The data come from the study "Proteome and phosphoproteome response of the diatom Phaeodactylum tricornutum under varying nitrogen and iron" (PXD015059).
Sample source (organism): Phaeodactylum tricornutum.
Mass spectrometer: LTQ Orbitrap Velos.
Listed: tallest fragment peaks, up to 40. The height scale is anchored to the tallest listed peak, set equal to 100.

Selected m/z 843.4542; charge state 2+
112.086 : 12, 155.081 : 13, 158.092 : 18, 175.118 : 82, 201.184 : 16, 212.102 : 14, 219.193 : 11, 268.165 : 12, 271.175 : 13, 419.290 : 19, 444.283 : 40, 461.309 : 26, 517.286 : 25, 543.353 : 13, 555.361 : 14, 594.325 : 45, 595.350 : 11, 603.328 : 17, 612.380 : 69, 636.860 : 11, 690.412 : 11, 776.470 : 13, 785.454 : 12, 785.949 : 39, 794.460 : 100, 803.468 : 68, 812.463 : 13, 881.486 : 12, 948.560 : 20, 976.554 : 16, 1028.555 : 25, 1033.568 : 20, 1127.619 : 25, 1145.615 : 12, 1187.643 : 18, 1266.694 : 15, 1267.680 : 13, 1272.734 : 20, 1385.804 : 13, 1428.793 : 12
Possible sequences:
1. [iTRAQ8plex]-RVFS[Phospho]AEGPGLIR (99%)
PTMs: an iTRAQ 8-plex tag on the N-terminus and phosphorylation on S4; Formula: C65[13C]7H121N21[15N]O22P; Theoretical neutral mass: 1684.8969 Da; Explained intensity: 65%; Bonds covered: 5 of 11; Precursor neutral mass: 1684.894 Da; Order not shown by the fragments: V2-S4, A5-E6, P8-I11
Peaks accounted for:
  112.086 immonium R-NH3
  155.081 GP internal
  158.092 y1-NH3
  175.118 y1
  212.102 GPG internal
  268.165 PGL internal
  271.175 y2-NH3
  461.309 b1
  517.286 b7-H3PO4²⁺
  543.353 b2-NH3
  555.361 y5
  594.325 b9-H3PO4²⁺
  595.350 y6-NH3
  612.380 y6
  690.412 b3-NH3
  776.470 b4-H3PO4
  794.460 precursor-H3PO4²⁺
  812.463 y8
  881.486 y9-H3PO4
  976.554 b6-H3PO4
  1028.555 y10-H3PO4
  1033.568 b7-H3PO4
  1127.619 y11-H3PO4
  1187.643 b9-H3PO4